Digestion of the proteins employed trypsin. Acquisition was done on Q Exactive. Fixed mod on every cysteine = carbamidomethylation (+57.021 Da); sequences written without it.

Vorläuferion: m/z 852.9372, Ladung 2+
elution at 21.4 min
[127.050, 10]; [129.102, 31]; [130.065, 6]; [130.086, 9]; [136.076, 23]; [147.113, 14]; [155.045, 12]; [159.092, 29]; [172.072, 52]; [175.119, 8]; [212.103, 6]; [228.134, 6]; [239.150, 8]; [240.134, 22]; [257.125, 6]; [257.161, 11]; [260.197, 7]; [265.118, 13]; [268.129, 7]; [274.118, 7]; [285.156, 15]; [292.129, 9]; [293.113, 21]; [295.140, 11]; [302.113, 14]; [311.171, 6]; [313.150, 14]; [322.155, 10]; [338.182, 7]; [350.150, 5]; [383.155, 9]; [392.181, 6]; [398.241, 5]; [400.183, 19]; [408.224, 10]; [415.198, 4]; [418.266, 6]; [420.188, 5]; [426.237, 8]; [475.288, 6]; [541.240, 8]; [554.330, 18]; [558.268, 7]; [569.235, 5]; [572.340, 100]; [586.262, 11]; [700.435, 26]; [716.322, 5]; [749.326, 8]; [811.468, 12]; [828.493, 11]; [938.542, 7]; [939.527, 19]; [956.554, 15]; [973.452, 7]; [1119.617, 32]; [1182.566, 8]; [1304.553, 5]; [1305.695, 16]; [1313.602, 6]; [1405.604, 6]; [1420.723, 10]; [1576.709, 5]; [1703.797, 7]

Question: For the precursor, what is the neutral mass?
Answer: The value is 1703.860 Da, the product of (m/z − 1.00728) and 2.

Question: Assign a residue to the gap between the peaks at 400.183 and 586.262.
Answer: The step is 186.079; tryptophan (W) has residue mass 186.079 and matches it.

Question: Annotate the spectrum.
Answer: y6 572.34, b2 172.07, y10 1119.62, y1-H2O 129.10, W immonium 159.09, y7 700.44, Y immonium 136.08, y9-NH3 939.53, b4 400.18, y6-H2O 554.33, y11 1305.70, b3 285.16, y9 956.55, DW internal 302.11, y1 147.11, PGGT internal 313.15, y8-NH3 811.47, b2-NH3 155.05, a3 257.16, b5 586.26, y8 828.49, WY-CO internal 322.16, y12 1420.72, b4-NH3 383.16, y1-NH3 130.09, YQ internal 292.13, PGGTI internal 426.24, b6 749.33, DW-CO internal 274.12, y9-H2O 938.54, b9-H2O²⁺ 558.27, b3-NH3 268.13, y2 260.20, PGG internal 212.10, y5 475.29, QQ internal 257.13, NL internal 228.13, y4 418.27, b5-NH3 569.24, YQQ internal 420.19, WY internal 350.15, LDW internal 415.20

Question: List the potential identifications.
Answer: GNLDWYQQKPGGTIK
Reliability: very high

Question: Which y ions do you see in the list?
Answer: y1, y2, y4, y5, y6, y7, y8, y9, y10, y11 and y12.